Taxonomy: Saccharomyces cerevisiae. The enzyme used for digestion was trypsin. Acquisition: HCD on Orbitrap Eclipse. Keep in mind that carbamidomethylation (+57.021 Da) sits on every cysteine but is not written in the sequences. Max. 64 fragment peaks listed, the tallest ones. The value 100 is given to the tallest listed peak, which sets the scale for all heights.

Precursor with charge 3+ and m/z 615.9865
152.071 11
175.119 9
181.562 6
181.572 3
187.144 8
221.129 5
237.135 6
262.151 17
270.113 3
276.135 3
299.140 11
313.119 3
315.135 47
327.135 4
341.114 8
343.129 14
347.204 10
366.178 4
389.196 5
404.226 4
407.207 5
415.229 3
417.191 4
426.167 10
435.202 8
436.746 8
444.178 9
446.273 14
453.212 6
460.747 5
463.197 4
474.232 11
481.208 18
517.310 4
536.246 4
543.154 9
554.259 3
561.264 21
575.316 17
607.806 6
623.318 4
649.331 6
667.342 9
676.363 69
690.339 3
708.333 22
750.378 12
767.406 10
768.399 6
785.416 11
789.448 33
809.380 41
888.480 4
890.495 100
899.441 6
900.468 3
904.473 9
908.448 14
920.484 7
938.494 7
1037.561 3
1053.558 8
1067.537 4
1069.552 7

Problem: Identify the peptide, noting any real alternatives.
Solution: VHESTITK(ac)VTFSPDSR, 99%

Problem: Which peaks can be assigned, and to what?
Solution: 175.119 is y1 | 262.151 is y2 | 474.232 is y4 | 561.264 is y5 | 708.333 is y6 | 809.380 is y7 | 908.448 is y8 | 237.135 is b2 | 366.178 is b3 | 453.212 is b4 | 554.259 is b5 | 667.342 is b6 | 938.494 is b8 | 1037.561 is b9 | 435.202 is b4-H2O | 536.246 is b5-H2O | 649.331 is b6-H2O | 750.378 is b7-H2O | 920.484 is b8-H2O | 460.747 is b8-H2O²⁺